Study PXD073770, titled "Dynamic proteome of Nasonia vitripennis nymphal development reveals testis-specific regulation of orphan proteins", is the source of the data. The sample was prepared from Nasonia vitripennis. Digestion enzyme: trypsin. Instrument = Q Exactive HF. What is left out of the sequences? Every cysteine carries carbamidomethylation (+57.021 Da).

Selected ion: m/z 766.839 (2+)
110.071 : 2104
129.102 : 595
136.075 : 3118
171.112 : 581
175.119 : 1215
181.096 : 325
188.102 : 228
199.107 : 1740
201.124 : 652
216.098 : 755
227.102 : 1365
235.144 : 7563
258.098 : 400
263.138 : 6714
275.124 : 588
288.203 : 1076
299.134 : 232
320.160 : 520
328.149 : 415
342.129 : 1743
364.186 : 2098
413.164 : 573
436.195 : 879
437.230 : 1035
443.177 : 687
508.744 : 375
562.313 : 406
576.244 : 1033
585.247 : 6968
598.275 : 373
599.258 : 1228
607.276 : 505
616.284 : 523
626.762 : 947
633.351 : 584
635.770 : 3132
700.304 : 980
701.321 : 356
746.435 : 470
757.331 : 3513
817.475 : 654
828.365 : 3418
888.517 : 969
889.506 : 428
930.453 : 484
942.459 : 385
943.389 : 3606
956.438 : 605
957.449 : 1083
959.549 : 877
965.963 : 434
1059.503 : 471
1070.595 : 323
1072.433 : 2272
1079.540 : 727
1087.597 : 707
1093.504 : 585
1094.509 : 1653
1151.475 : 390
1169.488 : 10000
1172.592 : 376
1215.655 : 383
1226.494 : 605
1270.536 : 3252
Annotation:
| m/z | ion |
|---|---|
| 175.119 | y1 +R |
| 436.195 | y3 +TC |
| 599.258 | y4 +Y |
| 700.304 | y5 +T |
| 757.331 | y6 +G |
| 828.365 | y7 +A |
| 943.389 | y8 +D |
| 1072.433 | y9 +E |
| 1169.488 | y10 +P |
| 585.247 | y10^2 |
| 1270.536 | y11 +T |
| 635.770 | y11^2 |
| 263.138 | b2 +YV |
| 364.186 | b3 +T |
| 1151.475 | y10-H2O |
| 576.244 | y10-H2O^2 |
| 626.762 | y11-H2O^2 |
| 235.144 | a2 |
| 171.112 | int. TP-CO |
| 181.096 | int. TP-H2O |
| 199.107 | int. TP |
| 201.124 | int. VT |
| 227.102 | int. PE |
| 328.149 | int. TPE |
| 342.129 | int. PED |
| 413.164 | int. PEDA |
| 443.177 | int. TPED |
| 136.075 | imm. Y |
Best candidate: YVTPEDAGTYTCR [99%]
Matched intensity: 75%
Observed mass: 1531.663 Da
Stretches of unproven order: Y1-V2, T11-C12